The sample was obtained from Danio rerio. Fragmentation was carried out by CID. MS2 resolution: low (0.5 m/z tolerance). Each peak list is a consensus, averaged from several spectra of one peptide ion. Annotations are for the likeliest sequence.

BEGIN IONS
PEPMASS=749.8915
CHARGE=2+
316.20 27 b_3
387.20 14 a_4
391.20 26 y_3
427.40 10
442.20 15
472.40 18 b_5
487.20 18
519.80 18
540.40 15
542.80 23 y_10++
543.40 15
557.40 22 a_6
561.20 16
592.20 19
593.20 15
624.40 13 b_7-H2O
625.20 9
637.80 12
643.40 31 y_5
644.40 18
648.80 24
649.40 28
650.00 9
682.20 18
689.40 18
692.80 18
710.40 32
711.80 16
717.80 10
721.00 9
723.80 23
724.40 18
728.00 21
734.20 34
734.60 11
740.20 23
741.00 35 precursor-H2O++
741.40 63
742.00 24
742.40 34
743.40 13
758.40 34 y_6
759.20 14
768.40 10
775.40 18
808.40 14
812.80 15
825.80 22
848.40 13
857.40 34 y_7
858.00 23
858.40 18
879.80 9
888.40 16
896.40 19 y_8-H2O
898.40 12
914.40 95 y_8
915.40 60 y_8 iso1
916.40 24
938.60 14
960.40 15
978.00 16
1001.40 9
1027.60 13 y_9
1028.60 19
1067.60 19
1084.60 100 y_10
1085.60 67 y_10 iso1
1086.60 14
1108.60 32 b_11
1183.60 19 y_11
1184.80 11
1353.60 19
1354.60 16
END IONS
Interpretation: MALVGLGVDHDMLK (0.99)
Formula: C65H111N17O19S2; Intensity explained: 41%; Bonds covered: 8 of 13; Order not fixed by the main ion series: M1-L3, H10-D11, M12-K14